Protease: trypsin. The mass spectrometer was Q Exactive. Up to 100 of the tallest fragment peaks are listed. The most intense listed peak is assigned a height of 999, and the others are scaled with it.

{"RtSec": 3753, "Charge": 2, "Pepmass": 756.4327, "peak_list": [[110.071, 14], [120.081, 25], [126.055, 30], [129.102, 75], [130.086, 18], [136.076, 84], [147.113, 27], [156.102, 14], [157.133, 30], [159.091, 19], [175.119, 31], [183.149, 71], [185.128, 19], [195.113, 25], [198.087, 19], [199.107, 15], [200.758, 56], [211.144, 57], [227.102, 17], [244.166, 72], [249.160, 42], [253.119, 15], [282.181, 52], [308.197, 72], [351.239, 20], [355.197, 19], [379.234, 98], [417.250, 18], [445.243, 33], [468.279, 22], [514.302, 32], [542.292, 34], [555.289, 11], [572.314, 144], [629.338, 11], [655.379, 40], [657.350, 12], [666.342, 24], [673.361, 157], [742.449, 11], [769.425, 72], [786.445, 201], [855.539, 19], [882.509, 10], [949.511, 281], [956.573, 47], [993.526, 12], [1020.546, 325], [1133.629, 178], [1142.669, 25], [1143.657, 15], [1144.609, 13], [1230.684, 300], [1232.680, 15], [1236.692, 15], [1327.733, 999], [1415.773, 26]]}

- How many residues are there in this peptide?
  Length: 14 residues.

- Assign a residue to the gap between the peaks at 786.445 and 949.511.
  Subtraction gives 163.066, which matches the residue mass of tyrosine (Y) (163.063).

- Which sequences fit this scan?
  {"AIPPLAYLTPQATR": "99%"}

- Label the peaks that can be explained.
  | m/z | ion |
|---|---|
| 136.076 | Y immonium |
| 157.133 | a2 |
| 175.119 | y1 |
| 183.149 | int. IP-28 |
| 185.128 | b2 |
| 195.113 | int. PP |
| 199.107 | int. TP |
| 211.144 | int. IP |
| 282.181 | b3 |
| 308.197 | int. IPP |
| 351.239 | a4 |
| 379.234 | b4 |
| 445.243 | int. PLAY |
| 555.289 | y5-17 |
| 572.314 | y5 |
| 655.379 | int. PPLAYL |
| 673.361 | y6 |
| 769.425 | y7-17 |
| 786.445 | y7 |
| 949.511 | y8 |
| 1020.546 | y9 |
| 1133.629 | y10 |
| 1230.684 | y11 |
| 1236.692 | b12 |
| 1327.733 | y12 |

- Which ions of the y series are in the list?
  y1, y5, y6, y7, y8, y9, y10, y11 and y12.